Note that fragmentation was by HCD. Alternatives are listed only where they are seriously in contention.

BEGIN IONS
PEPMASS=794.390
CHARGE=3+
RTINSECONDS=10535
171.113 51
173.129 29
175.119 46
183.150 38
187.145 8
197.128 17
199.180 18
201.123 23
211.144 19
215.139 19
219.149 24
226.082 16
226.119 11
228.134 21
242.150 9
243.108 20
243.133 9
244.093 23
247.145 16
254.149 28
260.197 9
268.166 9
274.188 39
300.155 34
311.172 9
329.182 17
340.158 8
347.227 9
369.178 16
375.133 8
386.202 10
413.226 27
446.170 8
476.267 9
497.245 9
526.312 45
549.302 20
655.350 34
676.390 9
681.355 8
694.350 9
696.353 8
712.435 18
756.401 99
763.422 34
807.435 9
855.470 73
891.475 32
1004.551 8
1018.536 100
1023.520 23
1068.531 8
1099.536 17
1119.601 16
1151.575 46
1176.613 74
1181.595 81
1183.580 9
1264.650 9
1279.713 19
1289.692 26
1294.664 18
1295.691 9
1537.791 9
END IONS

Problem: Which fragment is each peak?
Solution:
y1 +R	175.119
y3 +TH	413.226
y4 +L	526.312
y5 +E	655.350
y6 +T	756.401
y7 +V	855.470
y8 +Y	1018.536
y9 +Y	1181.595
y10 +L	1294.664
y12 +DQ	1537.791
b4	386.202
b3-18	254.149
b4-17	369.178
b5-17	497.245
int(TIN-18)	311.172
int(TIN)	329.182
int(MDQ)	375.133
int(QAMD)	446.170

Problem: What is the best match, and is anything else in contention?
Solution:
1. GTINQQAMDQLYYVTELTHR: 99%

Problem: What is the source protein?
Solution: Guanylate-binding protein 1 (GBP1, P32455), residues 132 to 151; it is shared, with other genes numbering 1.